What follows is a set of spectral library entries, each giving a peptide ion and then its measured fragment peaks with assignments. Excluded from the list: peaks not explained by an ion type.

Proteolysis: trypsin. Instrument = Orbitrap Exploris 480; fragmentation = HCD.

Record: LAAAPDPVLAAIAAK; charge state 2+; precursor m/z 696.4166
  (129.102 8) y1-18
  (143.081 6) internal AA
  (147.113 7) y1
  (157.133 23) a2
  (169.097 5) internal AP
  (169.133 5) internal PV-28
  (185.092 7) internal PD-28
  (185.128 55) b2
  (197.128 5) internal PV
  (213.087 22) internal PD
  (214.118 8) internal AAA
  (256.165 98) b3
  (299.208 17) a4
  (327.203 17) b4
  (409.207 7) internal PDPV
  (427.279 23) y9^2
  (452.286 4) internal PVLAA
  (473.310 5) y5
  (522.292 5) internal PDPVL
  (533.319 21) y11^2
  (544.346 10) y6
  (568.837 6) y12^2
  (593.329 7) internal PDPVLA
  (657.430 13) y7
  (735.410 6) b8
  (848.488 8) b9
  (853.550 48) y9
  (919.525 7) b10
  (968.579 10) y10
  (1065.630 100) y11
  (1136.671 8) y12
  (1207.713 8) y13
Estimated probability: 0.99

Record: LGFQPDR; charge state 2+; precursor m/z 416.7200
  (101.071 19) Imm-Q
  (120.081 100) Imm-F
  (143.118 25) a2
  (158.093 8) y1-17
  (171.113 19) b2
  (175.119 64) y1
  (177.102 7) internal GF-28
  (205.097 8) internal GF
  (276.135 19) internal FQ
  (370.173 9) y3-17
  (387.199 97) y3
  (498.230 10) y4-17
  (515.257 32) y4
  (662.324 35) y5
  (719.350 88) y6
Estimated probability: 0.99